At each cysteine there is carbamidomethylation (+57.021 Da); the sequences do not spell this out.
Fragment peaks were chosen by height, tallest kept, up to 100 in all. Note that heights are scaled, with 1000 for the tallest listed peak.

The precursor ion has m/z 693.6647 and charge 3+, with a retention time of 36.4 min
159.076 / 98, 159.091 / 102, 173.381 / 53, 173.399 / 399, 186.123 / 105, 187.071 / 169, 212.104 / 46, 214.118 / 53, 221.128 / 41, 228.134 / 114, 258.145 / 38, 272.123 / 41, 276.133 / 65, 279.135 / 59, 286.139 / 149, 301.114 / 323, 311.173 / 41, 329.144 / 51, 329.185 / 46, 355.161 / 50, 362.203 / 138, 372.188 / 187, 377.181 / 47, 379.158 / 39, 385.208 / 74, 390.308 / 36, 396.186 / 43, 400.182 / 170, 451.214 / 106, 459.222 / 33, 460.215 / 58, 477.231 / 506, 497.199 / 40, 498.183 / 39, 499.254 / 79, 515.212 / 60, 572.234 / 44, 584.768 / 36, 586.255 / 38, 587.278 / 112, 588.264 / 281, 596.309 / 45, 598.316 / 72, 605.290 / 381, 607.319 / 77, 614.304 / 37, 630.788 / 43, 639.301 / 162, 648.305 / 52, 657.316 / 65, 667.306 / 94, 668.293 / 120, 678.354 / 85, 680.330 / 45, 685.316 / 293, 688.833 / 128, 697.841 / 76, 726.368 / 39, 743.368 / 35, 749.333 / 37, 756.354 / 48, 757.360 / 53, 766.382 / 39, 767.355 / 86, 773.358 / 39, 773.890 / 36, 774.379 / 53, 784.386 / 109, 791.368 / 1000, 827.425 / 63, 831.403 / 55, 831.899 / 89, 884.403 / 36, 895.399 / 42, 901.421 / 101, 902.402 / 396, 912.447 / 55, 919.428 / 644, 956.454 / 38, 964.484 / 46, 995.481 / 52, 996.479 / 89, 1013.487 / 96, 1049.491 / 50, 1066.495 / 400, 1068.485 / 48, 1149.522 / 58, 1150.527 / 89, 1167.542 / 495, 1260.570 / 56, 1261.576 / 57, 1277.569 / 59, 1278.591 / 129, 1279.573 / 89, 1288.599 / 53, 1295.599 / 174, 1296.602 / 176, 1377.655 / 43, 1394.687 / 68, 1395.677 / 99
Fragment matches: a2 = 159.076; immonium W = 159.091; internal NV-CO = 186.123; b2 = 187.071; internal NV = 214.118; internal VQ = 228.134; internal VDG = 272.123; internal FQ = 276.133; internal DGI = 286.139; b3 = 301.114; internal NVD = 329.144; y4 = 362.203; a4 = 372.188; internal QTF = 377.181; internal VDGI = 385.208; y7^2 = 396.186; b4 = 400.182; y8-H2O^2 = 451.214; y5-H2O = 459.222; y8^2 = 460.215; y5 = 477.231; b5-H2O = 497.199; b5-NH3 = 498.183; b5 = 515.212; b6 = 572.234; y6-H2O = 587.278; y6-NH3 = 588.264; y6 = 605.290; y11-H2O^2 = 639.301; y11^2 = 648.305; a7 = 657.316; b7-H2O = 667.306; b7-NH3 = 668.293; b7 = 685.316; y12-H2O^2 = 688.833; y12^2 = 697.841; b8-H2O = 766.382; b8-NH3 = 767.355; y7-H2O = 773.358; y14-H2O^2 = 773.890; y14-NH3^2 = 774.379; b8 = 784.386; y7 = 791.368; y15-H2O^2 = 831.403; y15-NH3^2 = 831.899; y8-H2O = 901.421; y8-NH3 = 902.402; b9 = 912.447; y8 = 919.428; b10-H2O = 995.481; b10 = 1013.487; y9 = 1066.495; y10-H2O = 1149.522; y10-NH3 = 1150.527; y10 = 1167.542; y11-NH3 = 1278.591; b12 = 1288.599; y11 = 1295.599; y11 13C = 1296.602; y12-NH3 = 1377.655; y12 = 1394.687
Sequences that fit:
  GENVDGIVQTFQWQN(deam)GGTK - 0.99
Error: +0.9 ppm
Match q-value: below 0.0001
Protein: Leucine-binding protein domain-containing protein (FEAC_09740, A0A0D8FYA6)
Protein positions: 388-406
Observed mass: 2077.972 Da
Order taken from the database: G1-E2, G16-K19

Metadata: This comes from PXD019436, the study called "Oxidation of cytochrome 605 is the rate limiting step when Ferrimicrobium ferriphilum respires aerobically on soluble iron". The sample derives from Ferrimicrobium acidiphilum DSM 19497. Conditions of this sample: run type: fraction series; strain: DSM 19497; material: cells; fraction: basic reverse phase fraction 09. The digesting enzyme was trypsin. MS instrument: Orbitrap Fusion | fragmentation: HCD.